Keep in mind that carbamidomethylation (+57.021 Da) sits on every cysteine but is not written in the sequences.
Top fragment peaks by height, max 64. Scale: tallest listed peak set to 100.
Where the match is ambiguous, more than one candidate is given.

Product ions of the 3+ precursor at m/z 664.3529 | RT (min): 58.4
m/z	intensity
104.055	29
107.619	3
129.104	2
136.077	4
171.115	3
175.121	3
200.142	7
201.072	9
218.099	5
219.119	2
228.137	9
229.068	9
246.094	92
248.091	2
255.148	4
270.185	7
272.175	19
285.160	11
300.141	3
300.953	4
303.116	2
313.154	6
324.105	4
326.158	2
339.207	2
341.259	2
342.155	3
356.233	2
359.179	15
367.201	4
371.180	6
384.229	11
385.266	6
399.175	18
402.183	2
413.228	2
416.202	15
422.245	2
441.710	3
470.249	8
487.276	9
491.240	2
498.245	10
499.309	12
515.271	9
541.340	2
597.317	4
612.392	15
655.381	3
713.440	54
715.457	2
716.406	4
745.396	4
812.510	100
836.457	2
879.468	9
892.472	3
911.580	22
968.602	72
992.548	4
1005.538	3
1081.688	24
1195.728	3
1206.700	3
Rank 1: QKEGSDPASVIYDALQAAK (confidence 60%)
Observed mass: 1990.037 Da
Fragment assignments: y8 at 879.468; y7 at 716.406; y9 at 992.548; immonium Y at 136.077; b9-H2O(2+) at 441.710; b10-H2O(2+) at 491.240; y1-H2O at 129.104

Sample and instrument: Conditions of this sample: material: bacterial cells; medium: meat simulation medium; time: exponential growth phase. Cleavage enzyme: trypsin. Instrument: Q Exactive HF-X, HCD.